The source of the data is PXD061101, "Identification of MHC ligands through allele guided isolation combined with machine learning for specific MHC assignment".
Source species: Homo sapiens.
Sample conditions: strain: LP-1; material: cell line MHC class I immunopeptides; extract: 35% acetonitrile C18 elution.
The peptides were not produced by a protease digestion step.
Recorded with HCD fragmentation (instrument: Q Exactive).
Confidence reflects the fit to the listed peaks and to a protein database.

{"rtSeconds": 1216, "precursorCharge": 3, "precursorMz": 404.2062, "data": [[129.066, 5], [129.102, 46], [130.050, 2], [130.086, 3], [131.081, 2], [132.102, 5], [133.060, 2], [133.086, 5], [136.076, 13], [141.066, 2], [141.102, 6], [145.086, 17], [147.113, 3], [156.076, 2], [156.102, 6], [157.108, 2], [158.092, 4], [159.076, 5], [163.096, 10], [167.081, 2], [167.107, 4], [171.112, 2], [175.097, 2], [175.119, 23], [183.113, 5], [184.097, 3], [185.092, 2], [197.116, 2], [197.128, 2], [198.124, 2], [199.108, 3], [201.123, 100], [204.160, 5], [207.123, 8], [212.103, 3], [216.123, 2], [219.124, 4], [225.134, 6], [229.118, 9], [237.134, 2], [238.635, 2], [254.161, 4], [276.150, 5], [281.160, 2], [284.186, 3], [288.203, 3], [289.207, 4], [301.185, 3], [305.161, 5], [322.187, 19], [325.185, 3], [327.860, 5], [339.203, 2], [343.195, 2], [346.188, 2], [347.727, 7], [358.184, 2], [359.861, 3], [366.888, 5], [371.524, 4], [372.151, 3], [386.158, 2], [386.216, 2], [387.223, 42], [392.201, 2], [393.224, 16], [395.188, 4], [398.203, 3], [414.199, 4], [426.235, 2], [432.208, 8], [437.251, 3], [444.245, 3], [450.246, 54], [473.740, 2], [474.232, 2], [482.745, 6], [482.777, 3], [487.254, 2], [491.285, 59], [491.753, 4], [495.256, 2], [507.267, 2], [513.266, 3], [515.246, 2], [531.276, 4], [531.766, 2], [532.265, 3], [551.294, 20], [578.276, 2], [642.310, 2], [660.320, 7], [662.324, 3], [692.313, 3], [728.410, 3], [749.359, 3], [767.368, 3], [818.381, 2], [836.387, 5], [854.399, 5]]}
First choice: DIKSSETGAFR
Reliability: very high, 99%
Not ruled out: none close
Molecular formula: C51H83N15O19; Monoisotopic mass: 1209.5990 Da; Explained intensity: 47%; Cleavages seen: 9 of 10; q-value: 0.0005; Protein match: BRCA1-A complex subunit RAP80 (UIMC1, Q96RL1); Residues: 640-650; Species: Homo sapiens; Neutral mass: 1209.597 Da
Peaks accounted for: 175.119: y1, 322.187: y2, 393.224: y3, 197.116: y3(2+), 450.246: y4, 551.294: y5, 276.150: y5(2+), 767.368: y7, 854.399: y8, 491.753: y9(2+), 229.118: b2, 444.245: b4, 531.276: b5, 660.320: b6, 157.108: y1-H2O, 158.092: y1-NH3, 305.161: y2-NH3, 662.324: y6-H2O, 749.359: y7-H2O, 836.387: y8-H2O, 482.745: y9-H2O(2+), 339.203: b3-H2O, 426.235: b4-H2O, 513.266: b5-H2O, 642.310: b6-H2O, 201.123: a2, 398.203: parent-H2O(3+), 129.066: internal GA, 131.081: internal TG-CO, 141.066: internal TG-H2O, 159.076: internal TG, 432.208: internal KSSE